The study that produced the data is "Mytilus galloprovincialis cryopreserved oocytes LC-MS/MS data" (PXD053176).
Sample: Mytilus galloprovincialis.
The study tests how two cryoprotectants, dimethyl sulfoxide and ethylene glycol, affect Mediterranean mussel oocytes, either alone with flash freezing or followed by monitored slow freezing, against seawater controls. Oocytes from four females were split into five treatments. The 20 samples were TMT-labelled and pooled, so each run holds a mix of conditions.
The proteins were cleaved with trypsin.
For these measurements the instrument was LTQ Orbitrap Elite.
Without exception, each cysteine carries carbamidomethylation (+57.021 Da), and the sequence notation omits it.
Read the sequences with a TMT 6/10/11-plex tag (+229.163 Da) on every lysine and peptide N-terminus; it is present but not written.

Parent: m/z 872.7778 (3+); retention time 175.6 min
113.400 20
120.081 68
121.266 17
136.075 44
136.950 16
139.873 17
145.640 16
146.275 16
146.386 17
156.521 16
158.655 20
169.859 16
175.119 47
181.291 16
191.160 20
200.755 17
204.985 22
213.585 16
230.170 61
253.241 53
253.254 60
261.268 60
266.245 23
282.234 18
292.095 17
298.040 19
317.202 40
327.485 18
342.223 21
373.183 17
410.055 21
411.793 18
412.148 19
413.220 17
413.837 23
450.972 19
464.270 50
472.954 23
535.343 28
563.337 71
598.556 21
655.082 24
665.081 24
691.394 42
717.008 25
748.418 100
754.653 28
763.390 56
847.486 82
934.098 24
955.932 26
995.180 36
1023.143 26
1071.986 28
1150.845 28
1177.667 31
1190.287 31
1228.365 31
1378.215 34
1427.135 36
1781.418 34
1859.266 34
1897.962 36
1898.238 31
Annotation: y1 +R (175.119); y7 (763.390); b1 +S (317.202); b2 +F (464.270); b3 +V (563.337); b4 +Q (691.394); b5 +G (748.418); b6 +V (847.486); y3-H2O (373.183); a3 (535.343); immonium F (120.081); tag ion (230.170)
Call: SFVQGVAFDPSNEFVATLSTDR (0.90)
Modified residues: only the fixed ones; Calculated monoisotopic mass: 2615.3070 Da; Neutral mass: 2615.312 Da